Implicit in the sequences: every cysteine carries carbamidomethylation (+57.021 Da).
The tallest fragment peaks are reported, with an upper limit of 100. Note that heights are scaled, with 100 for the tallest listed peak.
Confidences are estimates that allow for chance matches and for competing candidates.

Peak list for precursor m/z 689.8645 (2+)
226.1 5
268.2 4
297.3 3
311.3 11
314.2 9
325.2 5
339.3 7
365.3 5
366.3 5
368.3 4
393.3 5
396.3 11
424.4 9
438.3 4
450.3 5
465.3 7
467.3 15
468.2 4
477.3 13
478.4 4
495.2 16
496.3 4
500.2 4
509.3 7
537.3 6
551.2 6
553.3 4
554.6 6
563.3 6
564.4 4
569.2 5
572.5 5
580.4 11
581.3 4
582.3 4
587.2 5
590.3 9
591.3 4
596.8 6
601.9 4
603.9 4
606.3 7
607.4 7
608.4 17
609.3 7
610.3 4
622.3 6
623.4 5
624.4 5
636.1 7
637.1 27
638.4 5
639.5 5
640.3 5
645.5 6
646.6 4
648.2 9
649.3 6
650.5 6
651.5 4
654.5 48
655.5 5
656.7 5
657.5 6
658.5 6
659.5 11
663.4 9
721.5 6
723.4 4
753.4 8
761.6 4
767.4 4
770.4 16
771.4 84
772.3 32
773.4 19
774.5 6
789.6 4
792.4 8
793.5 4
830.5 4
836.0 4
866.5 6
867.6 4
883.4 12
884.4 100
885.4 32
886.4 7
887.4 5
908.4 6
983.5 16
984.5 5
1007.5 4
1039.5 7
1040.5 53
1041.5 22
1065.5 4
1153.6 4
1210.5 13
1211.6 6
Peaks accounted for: {"314.2": "y2", "500.2": "y4", "587.2": "y5", "771.4": "y7", "884.4": "y8", "983.5": "y9", "1040.5": "y10", "1153.6": "y11", "1210.5": "y12", "654.5": "y13^2+", "226.1": "b3", "339.3": "b4", "396.3": "b5", "495.2": "b6", "608.4": "b7", "792.4": "b9", "1065.5": "b12", "569.2": "y5-18", "753.4": "y7-18", "866.5": "y8-18", "477.3": "b6-18", "590.3": "b7-18", "311.3": "a4", "368.3": "a5", "467.3": "a6", "580.4": "a7", "478.4": "b6-18 13C", "496.3": "b6 13C", "591.3": "b7-18 13C", "609.3": "b7 13C", "772.3": "y7 13C", "793.5": "b9 13C", "867.6": "y8-18 13C", "885.4": "y8 13C", "984.5": "y9 13C", "1041.5": "y10 13C", "1211.6": "y12 13C"}
Best candidate: APGLGVLSPSGEER(+10) [firm, 98%]
Modified residues: a heavy SILAC label on R14 | Theoretical neutral mass: 1377.7128 Da | Error: +1.2 ppm | Cleavages seen: 10 of 13 | Observed mass: 1377.714 Da

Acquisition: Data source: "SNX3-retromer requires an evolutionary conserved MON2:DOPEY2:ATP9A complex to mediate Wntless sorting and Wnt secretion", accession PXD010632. Sample source (organism): Homo sapiens. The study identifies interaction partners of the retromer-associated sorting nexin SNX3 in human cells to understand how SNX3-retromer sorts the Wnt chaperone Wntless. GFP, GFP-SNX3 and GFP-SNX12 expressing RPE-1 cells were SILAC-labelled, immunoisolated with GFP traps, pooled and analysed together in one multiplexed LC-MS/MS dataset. SILAC-labelled (light/medium/heavy) RPE-1 cells lysed in NP40 buffer; GFP nanotrap immunoisolation; pooled beads eluted in LDS buffer; SDS-PAGE separation; LC-MS/MS on LTQ Orbitrap Velos. Sample details: strain: RPE-1; material: cell lysate; extract: GFP nanotrap immunoprecipitation; silac channels: GFP (light), GFP-SNX3 (medium), GFP-SNX12 (heavy). Digestion protease: trypsin. Acquisition details: instrument LTQ Orbitrap Velos, fragmentation CID. Fragment tolerance: 0.5 m/z.